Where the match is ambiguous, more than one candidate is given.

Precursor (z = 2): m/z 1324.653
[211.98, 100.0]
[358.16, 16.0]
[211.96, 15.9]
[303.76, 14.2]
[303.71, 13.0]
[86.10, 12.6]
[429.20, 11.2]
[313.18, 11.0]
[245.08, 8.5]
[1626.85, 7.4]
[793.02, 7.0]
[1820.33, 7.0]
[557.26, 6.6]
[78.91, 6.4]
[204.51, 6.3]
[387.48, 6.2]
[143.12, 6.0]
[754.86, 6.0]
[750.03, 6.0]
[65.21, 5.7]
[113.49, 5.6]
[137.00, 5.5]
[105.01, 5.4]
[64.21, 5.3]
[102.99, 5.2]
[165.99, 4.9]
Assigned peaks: 245.08 = b2+; 358.16 = b3+; 429.20 = b4+; 557.26 = b5+; 86.10 = Imm-L/I
Putative IDs:
  DEIAQIASISAASDEVGSLIAEAMEK - 60%
Observed mass: 2647.291 Da

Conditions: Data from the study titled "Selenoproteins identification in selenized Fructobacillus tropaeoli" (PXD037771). Sample organism: Fructobacillus tropaeoli. Experimental condition: strain: CRL 2034; material: cell-free extract; medium: MRSf; time: 24 h growth; extract: size-exclusion chromatography selenium peak fraction, trypsin digest. The peptides come from proteins digested with trypsin. The instrument was Q Exactive HF, and the fragmentation method was HCD.